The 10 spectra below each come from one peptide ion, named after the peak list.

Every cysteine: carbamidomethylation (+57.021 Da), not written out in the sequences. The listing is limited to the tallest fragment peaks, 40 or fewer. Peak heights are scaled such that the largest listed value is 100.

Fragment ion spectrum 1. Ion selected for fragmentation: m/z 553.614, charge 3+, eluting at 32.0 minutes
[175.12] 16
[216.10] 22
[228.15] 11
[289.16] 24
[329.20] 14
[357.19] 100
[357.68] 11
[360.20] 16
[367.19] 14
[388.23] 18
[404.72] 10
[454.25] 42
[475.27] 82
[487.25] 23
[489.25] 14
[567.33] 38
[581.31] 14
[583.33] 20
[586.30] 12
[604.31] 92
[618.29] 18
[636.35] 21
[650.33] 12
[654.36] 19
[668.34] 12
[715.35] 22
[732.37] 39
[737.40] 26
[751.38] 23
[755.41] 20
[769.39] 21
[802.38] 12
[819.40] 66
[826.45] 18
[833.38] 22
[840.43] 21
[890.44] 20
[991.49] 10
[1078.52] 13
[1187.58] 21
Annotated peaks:
y1	175.12
int(SQ)	216.10
y2	289.16
y6-H2O(2+)	357.68
y3	388.23
y4	475.27
y5-H2O	586.30
y5	604.31
y6-NH3	715.35
y6	732.37
y7-NH3	802.38
y7	819.40
y8	890.44
y9	991.49
y10	1078.52
Leading candidate: (+42.01)-KAEPLSTASQESVNR, 90%
Explained intensity: 44%
Bond coverage: 10 of 14

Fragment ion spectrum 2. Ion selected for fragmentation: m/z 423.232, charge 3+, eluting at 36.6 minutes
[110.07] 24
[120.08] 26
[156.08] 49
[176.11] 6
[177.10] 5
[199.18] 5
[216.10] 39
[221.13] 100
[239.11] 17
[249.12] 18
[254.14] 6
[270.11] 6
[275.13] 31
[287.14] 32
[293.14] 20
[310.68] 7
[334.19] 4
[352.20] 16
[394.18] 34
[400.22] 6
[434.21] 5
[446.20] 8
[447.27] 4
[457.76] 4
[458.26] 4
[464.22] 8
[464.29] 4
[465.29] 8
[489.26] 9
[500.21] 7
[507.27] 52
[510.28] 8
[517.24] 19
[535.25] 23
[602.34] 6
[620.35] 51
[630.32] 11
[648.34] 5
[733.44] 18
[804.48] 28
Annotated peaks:
immonium H	110.07
immonium F	120.08
y1	156.08
int(SQ)	216.10
a2	221.13
int(TH)	239.11
b2	249.12
y4(2+)	254.14
y2-H2O	275.13
int(SQA)	287.14
y2	293.14
y5(2+)	310.68
int(LTH-H2O)	334.19
int(LTH)	352.20
y3	394.18
int(SQAL)	400.22
int(FSQA)	434.21
b4-H2O	446.20
y8-H2O(2+)	457.76
y8-NH3(2+)	458.26
b4	464.22
int(LLTH)	465.29
y4-H2O	489.26
y4	507.27
y9(2+)	510.28
b5-H2O	517.24
b5	535.25
y5-H2O	602.34
y5	620.35
b6-H2O	630.32
b6	648.34
y6	733.44
y7	804.48
Leading candidate: TFSQALLLTHH, 99%
Explained intensity: 95%
Bond coverage: 8 of 10

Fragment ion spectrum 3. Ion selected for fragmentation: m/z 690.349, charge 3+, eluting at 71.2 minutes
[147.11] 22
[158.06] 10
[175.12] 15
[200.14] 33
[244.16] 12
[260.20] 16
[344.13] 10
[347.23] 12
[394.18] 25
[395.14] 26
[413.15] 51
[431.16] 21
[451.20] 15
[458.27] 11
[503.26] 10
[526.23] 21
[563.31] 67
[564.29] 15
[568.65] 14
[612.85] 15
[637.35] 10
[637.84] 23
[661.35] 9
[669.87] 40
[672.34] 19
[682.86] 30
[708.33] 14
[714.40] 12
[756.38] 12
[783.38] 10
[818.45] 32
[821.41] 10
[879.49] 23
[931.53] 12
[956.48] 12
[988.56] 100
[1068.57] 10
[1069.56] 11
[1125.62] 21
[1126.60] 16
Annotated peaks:
y1	175.12
y4	458.27
y10(2+)	563.31
y11(2+)	612.85
y12-NH3(2+)	661.35
y12(2+)	669.87
y7	818.45
y8	931.53
y9	988.56
y10	1125.62
Leading candidate: SWDWRNVHGINFVSPVR, 90%
Explained intensity: 38%
Bond coverage: 8 of 16

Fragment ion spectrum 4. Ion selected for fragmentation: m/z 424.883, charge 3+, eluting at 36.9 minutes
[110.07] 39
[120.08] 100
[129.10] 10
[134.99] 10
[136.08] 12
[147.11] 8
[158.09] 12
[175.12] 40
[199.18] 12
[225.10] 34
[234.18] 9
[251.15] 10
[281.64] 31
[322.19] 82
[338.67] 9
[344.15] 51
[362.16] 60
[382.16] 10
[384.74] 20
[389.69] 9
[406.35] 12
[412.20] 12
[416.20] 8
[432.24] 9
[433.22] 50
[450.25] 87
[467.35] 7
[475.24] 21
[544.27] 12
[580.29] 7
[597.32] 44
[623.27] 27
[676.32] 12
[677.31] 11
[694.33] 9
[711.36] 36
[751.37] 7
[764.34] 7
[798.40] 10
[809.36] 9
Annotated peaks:
immonium H	110.07
immonium F	120.08
y1-NH3	158.09
y1	175.12
b2	225.10
int(HL)	251.15
b5(2+)	281.64
y2	322.19
b6(2+)	338.67
b3-H2O	344.15
b3	362.16
b7(2+)	412.20
y3-H2O	432.24
y3-NH3	433.22
y3	450.25
b4	475.24
b5-H2O	544.27
y4-NH3	580.29
y4	597.32
b6	676.32
y5-NH3	694.33
y5	711.36
y6	798.40
Leading candidate: SHHLSNFQFR, 99%
Explained intensity: 81%
Bond coverage: 8 of 9

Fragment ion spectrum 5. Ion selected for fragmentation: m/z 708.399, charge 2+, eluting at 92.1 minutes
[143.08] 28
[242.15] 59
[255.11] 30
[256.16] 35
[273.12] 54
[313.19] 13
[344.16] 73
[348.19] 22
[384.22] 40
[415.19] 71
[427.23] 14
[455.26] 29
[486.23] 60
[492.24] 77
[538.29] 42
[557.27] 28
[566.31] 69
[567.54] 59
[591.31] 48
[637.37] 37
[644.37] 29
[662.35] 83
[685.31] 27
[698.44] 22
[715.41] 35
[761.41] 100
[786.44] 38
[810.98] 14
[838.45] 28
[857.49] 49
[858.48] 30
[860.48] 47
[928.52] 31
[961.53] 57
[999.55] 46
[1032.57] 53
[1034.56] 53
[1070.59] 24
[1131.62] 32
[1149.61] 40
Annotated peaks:
b1	143.08
int(LQ)	242.15
b2	256.16
int(LQA)	313.19
y4	348.19
b3	384.22
b4	455.26
y6	492.24
b5-H2O	538.29
y7	591.31
y8	662.35
y9	761.41
y10	860.48
y11	961.53
y12	1032.57
Leading candidate: (+43.01)-VLQATVVAVGSGSKG, 99%
Explained intensity: 43%
Bond coverage: 10 of 14

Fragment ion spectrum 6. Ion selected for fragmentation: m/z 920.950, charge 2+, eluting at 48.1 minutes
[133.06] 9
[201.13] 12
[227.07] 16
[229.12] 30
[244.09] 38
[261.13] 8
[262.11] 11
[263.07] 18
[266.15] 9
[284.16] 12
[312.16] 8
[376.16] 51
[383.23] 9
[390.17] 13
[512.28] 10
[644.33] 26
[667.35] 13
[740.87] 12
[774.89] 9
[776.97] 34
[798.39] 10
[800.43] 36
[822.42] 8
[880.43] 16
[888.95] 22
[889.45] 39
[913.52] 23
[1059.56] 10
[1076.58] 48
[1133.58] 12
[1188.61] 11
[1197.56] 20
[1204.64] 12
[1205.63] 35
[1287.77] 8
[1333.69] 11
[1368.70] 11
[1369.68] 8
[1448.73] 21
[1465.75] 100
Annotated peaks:
y1	133.06
a2	201.13
b2	229.12
y2-H2O	244.09
int(PY)	261.13
y2	262.11
int(DM(+15.99))	263.07
int(PSV-H2O)	266.15
int(PSV)	284.16
b3-CH4SO	312.16
b3	376.16
int(PSVV)	383.23
int(PYE)	390.17
int(PSVVE)	512.28
y6	644.33
b12(2+)	740.87
y13-NH3(2+)	798.39
y7	800.43
int(PYEYLR)	822.42
p-CH4SO(2+)	888.95
p-CH4SO(2+) M+1	889.45
y8	913.52
y9-NH3	1059.56
y9	1076.58
b9-CH4SO	1133.58
y10-NH3	1188.61
b9	1197.56
y10	1205.63
y11	1368.70
y12-NH3	1448.73
y12	1465.75
Leading candidate: LDM(+15.99)PYEYLRPSVVEN, 99%
Explained intensity: 84%
Bond coverage: 11 of 14

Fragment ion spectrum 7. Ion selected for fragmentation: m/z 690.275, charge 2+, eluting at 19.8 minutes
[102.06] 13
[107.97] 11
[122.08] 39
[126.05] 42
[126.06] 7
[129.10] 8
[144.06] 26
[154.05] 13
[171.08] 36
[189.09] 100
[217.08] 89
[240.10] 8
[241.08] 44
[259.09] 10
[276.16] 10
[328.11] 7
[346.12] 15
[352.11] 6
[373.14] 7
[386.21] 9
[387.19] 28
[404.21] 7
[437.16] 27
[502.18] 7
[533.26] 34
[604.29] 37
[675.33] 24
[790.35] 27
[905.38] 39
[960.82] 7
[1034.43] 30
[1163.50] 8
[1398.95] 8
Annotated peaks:
immonium E	102.06
y1-H2O	129.10
a2	189.09
b2	217.08
int(EE-H2O)	241.08
int(EE)	259.09
y2	276.16
b3-H2O	328.11
b3	346.12
y3-H2O	386.21
y3-NH3	387.19
y3	404.21
y4	533.26
y5	604.29
y6	675.33
y7	790.35
y8	905.38
y9	1034.43
Leading candidate: SEEEDDAAEQEK, 99%
Explained intensity: 68%
Bond coverage: 9 of 11

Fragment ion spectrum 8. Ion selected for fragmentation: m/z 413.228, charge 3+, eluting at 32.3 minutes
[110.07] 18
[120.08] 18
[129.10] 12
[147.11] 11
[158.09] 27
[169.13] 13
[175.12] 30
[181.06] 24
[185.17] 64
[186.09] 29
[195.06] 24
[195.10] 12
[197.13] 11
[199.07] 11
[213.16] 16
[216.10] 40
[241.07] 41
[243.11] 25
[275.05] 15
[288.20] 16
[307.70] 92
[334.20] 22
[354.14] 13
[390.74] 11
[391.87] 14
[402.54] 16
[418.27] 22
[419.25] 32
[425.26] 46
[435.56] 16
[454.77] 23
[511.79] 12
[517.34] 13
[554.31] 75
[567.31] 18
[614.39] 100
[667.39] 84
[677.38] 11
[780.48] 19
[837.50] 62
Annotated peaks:
immonium H	110.07
y1-NH3	158.09
y1	175.12
int(NA)	186.09
b2-NH3	199.07
b2	216.10
int(QN)	243.11
y2	288.20
y5(2+)	334.20
y6(2+)	390.74
y7(2+)	419.25
y3	425.26
y8(2+)	454.77
y9(2+)	511.79
y4	554.31
y10-NH3(2+)	567.31
y5	667.39
y6	780.48
y7	837.50
Leading candidate: SQNAGLLEHLR, 99%
Explained intensity: 52%
Bond coverage: 9 of 10

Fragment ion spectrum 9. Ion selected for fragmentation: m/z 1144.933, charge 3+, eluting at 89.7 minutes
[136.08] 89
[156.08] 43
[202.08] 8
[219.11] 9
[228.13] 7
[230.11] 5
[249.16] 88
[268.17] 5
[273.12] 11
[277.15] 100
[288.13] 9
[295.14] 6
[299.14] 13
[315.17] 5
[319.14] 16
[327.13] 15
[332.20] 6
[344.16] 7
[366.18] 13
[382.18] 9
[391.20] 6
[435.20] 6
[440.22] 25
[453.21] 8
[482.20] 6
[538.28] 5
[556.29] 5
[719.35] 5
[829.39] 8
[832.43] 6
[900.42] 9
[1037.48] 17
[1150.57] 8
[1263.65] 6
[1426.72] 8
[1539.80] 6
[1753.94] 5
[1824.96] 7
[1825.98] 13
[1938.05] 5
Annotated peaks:
immonium Y	136.08
y1	156.08
int(NS)	202.08
int(FA)	219.11
int(IN)	228.13
int(SAA)	230.11
a2	249.16
int(NSA)	273.12
b2	277.15
int(FF)	295.14
int(YY-CO)	299.14
int(INS)	315.17
y2	319.14
int(YY)	327.13
int(AFI)	332.20
int(NSAA)	344.16
int(FFA)	366.18
int(SFF)	382.18
int(YIN)	391.20
b3	440.22
int(ASFF)	453.21
y3	482.20
y6	829.39
y7	900.42
y8	1037.48
y9	1150.57
y10	1263.65
y11	1426.72
y12	1539.80
y14	1753.94
y15	1824.96
y16	1938.05
Leading candidate: IYYINSAASFFAFIATLLYILHAFSIYYH, 99%
Explained intensity: 91%
Bond coverage: 15 of 28

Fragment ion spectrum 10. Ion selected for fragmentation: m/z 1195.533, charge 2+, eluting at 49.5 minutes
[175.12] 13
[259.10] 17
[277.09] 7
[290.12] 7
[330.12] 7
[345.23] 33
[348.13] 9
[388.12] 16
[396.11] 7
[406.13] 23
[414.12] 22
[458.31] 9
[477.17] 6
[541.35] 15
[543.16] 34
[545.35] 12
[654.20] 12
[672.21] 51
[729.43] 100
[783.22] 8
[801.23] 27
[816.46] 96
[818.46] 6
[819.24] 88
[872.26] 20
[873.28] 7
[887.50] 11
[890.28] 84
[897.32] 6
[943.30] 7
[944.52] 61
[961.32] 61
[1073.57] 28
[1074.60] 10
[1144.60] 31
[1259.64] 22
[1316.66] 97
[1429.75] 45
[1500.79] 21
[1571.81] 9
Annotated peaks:
y1	175.12
int(EE)	259.10
y3	345.23
y4	458.31
y5	545.35
y7	729.43
y8	816.46
y9	887.50
y10	944.52
y11	1073.57
y12	1144.60
y13	1259.64
y14	1316.66
y15	1429.75
y16	1500.79
y17	1571.81
Leading candidate: (+42.01)-EEEEEMAALGDAEGASPSSLGLR, 90%
Explained intensity: 53%
Bond coverage: 15 of 22

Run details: organism=Homo sapiens. Spectra were acquired by HCD fragmentation.